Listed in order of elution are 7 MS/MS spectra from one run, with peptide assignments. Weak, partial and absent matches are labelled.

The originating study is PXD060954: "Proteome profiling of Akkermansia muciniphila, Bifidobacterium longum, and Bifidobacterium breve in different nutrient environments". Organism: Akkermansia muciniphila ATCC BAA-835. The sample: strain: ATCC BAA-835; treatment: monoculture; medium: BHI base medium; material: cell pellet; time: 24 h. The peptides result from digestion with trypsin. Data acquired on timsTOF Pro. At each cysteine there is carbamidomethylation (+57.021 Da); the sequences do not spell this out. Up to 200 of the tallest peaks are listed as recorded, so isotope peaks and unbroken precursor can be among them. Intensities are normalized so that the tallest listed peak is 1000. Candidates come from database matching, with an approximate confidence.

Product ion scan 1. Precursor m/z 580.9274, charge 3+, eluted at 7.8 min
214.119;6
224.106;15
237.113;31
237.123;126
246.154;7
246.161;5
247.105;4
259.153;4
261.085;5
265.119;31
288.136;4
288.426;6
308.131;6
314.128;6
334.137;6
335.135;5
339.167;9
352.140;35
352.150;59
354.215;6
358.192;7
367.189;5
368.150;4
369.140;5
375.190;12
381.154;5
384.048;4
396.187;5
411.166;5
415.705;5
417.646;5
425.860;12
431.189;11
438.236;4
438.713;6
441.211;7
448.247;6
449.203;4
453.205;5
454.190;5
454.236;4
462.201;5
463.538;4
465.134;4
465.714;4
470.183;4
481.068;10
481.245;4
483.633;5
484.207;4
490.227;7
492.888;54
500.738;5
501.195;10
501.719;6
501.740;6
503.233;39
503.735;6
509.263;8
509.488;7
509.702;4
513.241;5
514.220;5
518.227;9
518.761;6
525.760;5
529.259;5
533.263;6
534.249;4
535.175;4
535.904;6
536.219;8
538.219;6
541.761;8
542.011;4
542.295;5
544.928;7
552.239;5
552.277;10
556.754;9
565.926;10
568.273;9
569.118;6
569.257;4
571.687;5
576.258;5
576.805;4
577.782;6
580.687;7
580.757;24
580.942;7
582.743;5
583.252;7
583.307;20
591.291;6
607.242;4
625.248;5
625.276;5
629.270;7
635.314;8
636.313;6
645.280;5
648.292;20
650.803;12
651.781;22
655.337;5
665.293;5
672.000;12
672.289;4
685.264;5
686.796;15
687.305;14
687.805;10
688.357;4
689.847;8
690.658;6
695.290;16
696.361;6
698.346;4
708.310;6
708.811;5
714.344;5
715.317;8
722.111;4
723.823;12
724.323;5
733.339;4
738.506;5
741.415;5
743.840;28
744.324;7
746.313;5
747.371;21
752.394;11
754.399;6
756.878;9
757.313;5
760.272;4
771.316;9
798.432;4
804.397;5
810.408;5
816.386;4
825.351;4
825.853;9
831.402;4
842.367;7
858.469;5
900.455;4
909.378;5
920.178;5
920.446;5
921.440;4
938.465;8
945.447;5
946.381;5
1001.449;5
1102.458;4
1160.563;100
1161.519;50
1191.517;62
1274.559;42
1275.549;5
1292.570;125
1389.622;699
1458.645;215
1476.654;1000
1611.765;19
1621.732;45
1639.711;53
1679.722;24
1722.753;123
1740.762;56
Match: TYSPTADEETRDEAR
Probability: 0.99
Labelled peaks:
237.123  a2+
246.154  y2+
247.105  b2-H2O+
265.119  b2+
334.137  b3-H2O+
352.150  b3+
431.189  b4-H2O+
438.713  y7++
449.203  b4+
490.227  y4+
492.888  y13+++
503.233  y8++
503.735  y8++ isotope
686.796  y12-NH3++
747.371  y6+
1191.517  y10+
1274.559  y11-H2O+
1292.570  y11+
1389.622  y12+
1458.645  y13-H2O+
1476.654  y13+
1639.711  y14+
1740.762  parent+

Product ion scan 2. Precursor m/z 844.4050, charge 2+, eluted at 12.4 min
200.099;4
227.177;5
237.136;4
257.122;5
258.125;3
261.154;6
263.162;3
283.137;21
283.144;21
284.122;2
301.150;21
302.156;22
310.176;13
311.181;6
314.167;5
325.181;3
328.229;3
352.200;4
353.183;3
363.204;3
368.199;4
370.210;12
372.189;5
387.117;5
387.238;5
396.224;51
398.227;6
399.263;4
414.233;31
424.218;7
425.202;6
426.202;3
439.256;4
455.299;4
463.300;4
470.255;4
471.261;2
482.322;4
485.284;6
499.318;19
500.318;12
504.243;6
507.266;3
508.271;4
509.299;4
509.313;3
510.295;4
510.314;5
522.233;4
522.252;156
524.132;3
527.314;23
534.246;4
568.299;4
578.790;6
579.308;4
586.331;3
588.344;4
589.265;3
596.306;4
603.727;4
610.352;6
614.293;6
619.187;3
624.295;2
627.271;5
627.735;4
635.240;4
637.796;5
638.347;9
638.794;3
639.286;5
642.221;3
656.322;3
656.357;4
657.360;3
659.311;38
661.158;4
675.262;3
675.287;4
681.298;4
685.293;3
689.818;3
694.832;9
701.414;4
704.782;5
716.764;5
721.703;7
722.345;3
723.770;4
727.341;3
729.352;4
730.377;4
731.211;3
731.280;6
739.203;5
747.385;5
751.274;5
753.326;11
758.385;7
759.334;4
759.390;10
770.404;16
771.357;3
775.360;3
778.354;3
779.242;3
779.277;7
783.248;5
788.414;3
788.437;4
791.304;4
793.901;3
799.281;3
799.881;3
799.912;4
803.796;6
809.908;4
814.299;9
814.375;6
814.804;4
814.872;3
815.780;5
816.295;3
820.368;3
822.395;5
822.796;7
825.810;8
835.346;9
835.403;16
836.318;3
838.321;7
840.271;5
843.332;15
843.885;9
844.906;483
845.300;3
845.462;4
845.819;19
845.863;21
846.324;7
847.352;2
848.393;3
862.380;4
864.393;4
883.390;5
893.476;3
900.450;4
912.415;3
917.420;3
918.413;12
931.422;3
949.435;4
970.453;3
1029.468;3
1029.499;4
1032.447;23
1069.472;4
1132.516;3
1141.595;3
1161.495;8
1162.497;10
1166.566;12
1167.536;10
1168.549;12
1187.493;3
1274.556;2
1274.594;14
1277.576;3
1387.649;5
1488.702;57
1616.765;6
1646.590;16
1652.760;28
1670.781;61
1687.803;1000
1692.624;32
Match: AQTIIENCVHPDYK
Probability: 0.99
Labelled peaks:
200.099  b2+
283.137  b3-H2O+
284.122  b3-NH3+
301.150  b3+
310.176  y2+
311.181  y2+ isotope
396.224  b4-H2O+
414.233  b4+
425.202  y3+
426.202  y3+ isotope
504.243  y4-H2O+
509.313  b5-H2O+
510.295  b5-NH3+
522.252  y4+
527.314  b5+
637.796  y10++
638.347  b6-H2O+
656.357  b6+
659.311  y5+
681.298  b12-NH3++
689.818  b12++
758.385  y6+
770.404  b7+
771.357  b13++
799.881  y13-H2O++
835.403  parent-H2O++
912.415  b8-H2O+
918.413  y7+
1029.499  b9+
1032.447  y8+
1161.495  y9+
1162.497  y9+ isotope
1166.566  b10+
1274.594  y10+
1387.649  y11+
1488.702  y12+
1616.765  y13+
1687.803  parent+

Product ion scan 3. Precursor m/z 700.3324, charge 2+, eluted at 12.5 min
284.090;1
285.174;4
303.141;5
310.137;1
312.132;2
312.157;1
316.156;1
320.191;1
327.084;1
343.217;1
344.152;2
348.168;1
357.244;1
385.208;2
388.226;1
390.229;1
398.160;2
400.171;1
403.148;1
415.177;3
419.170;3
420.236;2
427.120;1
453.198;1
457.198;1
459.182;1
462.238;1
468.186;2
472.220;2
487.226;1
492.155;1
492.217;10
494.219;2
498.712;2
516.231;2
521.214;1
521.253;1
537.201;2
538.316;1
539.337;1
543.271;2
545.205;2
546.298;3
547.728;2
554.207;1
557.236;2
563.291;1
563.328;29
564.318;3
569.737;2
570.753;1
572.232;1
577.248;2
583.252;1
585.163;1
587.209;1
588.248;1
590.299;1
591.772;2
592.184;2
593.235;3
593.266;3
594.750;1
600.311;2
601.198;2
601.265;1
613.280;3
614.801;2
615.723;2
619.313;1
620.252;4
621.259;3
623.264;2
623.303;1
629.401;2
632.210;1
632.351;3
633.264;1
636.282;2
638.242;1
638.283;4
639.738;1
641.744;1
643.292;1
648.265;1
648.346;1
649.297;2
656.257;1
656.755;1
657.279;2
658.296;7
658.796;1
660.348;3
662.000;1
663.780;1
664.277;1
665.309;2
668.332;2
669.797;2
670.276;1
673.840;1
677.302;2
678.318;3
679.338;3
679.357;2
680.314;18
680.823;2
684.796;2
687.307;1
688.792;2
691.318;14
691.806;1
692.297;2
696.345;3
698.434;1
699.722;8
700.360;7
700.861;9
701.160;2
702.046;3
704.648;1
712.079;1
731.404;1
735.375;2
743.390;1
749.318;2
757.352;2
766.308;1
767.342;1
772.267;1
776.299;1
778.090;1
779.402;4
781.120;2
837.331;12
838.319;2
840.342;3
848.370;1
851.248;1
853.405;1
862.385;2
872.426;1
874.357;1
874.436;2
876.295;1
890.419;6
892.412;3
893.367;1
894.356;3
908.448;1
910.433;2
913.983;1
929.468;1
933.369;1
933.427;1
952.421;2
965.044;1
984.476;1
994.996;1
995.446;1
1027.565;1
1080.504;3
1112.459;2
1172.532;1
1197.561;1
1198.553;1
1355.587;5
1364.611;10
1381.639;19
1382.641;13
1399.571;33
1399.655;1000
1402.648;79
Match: YRGDETDGFALR
Probability: 0.60
Labelled peaks:
303.141  b2-NH3+
419.170  b7++
492.217  b4+
521.214  b9++
546.298  y5-NH3+
547.728  b10-H2O++
563.328  y5+
613.280  b11++
660.348  y6-H2O+
691.318  parent-H2O++
779.402  y7+
837.331  b7+
890.419  y8-H2O+
894.356  b8+
908.448  y8+
1080.504  y10+
1112.459  b10+
1399.655  parent+

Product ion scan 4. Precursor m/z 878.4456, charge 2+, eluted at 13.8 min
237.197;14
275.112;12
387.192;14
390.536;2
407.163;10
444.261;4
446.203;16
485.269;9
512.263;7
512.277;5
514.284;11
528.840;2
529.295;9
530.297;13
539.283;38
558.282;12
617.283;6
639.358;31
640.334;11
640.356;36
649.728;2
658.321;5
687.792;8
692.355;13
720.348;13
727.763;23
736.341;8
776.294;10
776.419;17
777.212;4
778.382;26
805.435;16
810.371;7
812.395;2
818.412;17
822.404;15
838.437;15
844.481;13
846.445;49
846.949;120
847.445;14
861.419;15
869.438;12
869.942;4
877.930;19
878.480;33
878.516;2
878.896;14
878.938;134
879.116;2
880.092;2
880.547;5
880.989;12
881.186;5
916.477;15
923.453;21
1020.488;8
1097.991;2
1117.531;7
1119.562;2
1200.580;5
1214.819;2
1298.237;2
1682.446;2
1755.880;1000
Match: ISGEGLYIM[Oxidation]HPGPVNR
Probability: 0.90
Labelled peaks:
387.192  b4+
539.283  b6-H2O+
639.358  y6+
720.348  b7+
776.419  y7+
778.382  y14++
846.445  parent-CH4SO++
869.438  parent-H2O++
869.942  parent-H2O++ isotope
916.477  b9-CH4SO+
923.453  y8+
1117.531  b10+
1755.880  parent+

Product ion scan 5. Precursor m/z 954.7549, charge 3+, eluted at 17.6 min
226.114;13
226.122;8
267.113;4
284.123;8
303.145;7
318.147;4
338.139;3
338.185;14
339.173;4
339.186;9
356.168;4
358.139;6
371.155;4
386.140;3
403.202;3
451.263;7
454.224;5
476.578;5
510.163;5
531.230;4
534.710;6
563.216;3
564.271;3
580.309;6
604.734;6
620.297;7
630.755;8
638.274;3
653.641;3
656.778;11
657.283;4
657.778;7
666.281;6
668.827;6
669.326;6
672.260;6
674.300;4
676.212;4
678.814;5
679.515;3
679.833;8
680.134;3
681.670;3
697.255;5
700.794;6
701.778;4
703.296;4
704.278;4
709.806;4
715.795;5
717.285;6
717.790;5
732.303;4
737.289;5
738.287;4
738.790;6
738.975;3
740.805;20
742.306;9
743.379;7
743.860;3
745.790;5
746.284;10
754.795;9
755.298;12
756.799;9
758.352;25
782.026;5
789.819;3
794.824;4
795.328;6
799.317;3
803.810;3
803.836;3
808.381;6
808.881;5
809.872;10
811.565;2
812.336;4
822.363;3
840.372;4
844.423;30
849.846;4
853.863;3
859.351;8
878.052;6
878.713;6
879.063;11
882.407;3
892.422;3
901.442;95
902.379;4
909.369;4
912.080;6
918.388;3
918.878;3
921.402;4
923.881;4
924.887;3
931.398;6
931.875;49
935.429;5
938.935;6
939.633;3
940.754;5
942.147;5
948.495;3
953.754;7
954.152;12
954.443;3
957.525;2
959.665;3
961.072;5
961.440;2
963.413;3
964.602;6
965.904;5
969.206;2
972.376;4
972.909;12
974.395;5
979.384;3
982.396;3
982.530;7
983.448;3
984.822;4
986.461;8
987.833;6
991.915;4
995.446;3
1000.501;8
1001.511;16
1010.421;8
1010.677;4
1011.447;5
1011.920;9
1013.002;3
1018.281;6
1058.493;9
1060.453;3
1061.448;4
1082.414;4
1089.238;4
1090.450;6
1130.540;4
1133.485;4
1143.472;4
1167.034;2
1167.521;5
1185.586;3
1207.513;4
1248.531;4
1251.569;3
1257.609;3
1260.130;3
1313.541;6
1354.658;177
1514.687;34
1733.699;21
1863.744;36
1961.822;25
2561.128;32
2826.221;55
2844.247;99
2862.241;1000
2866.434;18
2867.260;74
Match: ETAPMSMHQSFTCPQEVGTYEIYR
Probability: 0.90
Labelled peaks:
284.123  b3-H2O+
338.185  y2+
451.263  y3+
580.309  y4+
620.297  y10-H2O++
666.281  b12-NH3++
668.827  y11-H2O++
669.326  y11-NH3++
743.379  y5+
745.790  b13-H2O++
746.284  b13-NH3++
754.795  b13++
755.298  b13++ isotope
794.824  b14-NH3++
795.328  b14-NH3++ isotope
808.381  y13++
808.881  y13++ isotope
844.423  y6+
901.442  y7+
931.875  b16++
972.909  b17-NH3++
1000.501  y8+
1060.453  b19++
1133.485  b20-NH3++
1167.034  y19++
1257.609  y10+
1354.658  y11+
1514.687  y12+
1733.699  b15+
1961.822  b17+
2561.128  y21+
2862.241  parent+

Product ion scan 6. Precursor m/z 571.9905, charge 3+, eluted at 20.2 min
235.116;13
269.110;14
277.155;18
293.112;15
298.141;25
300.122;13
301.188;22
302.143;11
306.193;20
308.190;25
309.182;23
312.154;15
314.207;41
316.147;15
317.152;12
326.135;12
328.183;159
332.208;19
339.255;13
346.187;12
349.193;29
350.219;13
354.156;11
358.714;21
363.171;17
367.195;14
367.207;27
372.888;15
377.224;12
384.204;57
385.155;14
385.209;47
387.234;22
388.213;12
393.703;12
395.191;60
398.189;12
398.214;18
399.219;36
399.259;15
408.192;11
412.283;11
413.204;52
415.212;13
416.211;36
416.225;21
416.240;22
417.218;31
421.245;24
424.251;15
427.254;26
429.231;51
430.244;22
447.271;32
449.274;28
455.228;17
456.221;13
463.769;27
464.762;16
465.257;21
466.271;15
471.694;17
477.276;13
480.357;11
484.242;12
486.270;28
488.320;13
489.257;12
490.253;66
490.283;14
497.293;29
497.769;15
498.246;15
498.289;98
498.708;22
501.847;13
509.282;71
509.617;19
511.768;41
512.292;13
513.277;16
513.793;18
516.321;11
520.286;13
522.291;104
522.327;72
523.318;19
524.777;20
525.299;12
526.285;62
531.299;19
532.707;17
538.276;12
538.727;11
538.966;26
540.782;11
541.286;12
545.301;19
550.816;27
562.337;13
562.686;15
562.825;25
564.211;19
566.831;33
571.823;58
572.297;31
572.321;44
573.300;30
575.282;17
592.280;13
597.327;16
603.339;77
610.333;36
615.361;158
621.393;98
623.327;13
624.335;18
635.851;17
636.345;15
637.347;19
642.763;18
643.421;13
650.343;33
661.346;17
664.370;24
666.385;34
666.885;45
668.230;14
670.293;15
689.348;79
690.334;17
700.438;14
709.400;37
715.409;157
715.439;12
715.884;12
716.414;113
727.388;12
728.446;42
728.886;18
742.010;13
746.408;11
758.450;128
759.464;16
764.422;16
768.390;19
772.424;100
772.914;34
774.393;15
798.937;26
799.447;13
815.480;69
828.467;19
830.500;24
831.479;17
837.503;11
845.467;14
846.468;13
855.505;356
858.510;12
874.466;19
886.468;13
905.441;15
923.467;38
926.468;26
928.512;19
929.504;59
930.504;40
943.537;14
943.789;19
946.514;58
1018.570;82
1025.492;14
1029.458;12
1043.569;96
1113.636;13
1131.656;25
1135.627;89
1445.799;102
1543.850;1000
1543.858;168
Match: VAPDSILYPHVLYVK
Probability: 0.99
Labelled peaks:
298.141  int. DSI-H2O
314.207  int. SIL
316.147  int. DSI
350.219  int. HVL
413.204  int. PDSI
429.231  int. DSIL
447.271  int. PHVL
513.277  int. HVLY
522.327  y4+
526.285  int. PDSIL
538.276  b10-H2O++
538.966  y14+++
610.333  int. PHVLY
621.393  y5+
666.385  y11++
666.885  y11++ isotope
689.348  int. PDSILY
709.400  int. PHVLYV
758.450  y6+
772.424  y13++
798.937  y14-H2O++
855.505  y7+
1018.570  y8+
1131.656  y9+
1543.850  y13+
Further peaks fit a co-eluting peptide: SLQSLPLMVR [z=2] - b4+ 416.211, y5+ 615.361, y6+ 728.446, y7+ 815.480, y8+ 943.537

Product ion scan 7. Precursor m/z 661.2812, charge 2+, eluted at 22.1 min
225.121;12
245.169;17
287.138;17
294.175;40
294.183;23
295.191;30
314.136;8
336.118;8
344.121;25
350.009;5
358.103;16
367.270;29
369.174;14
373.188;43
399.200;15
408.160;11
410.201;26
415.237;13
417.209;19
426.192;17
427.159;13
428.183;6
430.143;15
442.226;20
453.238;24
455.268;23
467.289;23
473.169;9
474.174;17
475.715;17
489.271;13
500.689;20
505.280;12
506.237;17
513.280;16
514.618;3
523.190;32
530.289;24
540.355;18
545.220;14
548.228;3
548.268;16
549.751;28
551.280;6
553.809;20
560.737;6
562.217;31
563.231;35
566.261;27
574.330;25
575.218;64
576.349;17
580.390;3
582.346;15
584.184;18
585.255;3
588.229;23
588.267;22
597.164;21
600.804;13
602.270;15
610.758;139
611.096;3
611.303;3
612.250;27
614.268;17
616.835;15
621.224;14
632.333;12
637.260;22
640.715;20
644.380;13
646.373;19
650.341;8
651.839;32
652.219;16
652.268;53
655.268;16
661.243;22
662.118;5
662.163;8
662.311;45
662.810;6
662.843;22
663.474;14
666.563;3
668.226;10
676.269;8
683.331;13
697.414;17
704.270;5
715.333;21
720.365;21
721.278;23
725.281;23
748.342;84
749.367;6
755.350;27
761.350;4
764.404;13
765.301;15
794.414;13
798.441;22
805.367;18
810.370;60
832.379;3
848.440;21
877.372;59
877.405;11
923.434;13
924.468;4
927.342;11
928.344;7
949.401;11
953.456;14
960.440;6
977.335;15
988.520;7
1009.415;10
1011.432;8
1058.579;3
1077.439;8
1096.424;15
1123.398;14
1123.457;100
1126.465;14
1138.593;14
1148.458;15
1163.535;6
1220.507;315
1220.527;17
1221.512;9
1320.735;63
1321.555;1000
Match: TPDMEFCFFK
Probability: 0.99
Labelled peaks:
294.183  y2+
314.136  b3+
408.160  int. MEF
427.159  b4-H2O+
473.169  int. PDME
610.758  y9++
652.268  parent-H2O++
721.278  b6+
748.342  y5+
877.405  y6+
1123.457  y8+
1220.507  y9+
1221.512  y9+ isotope
1321.555  parent+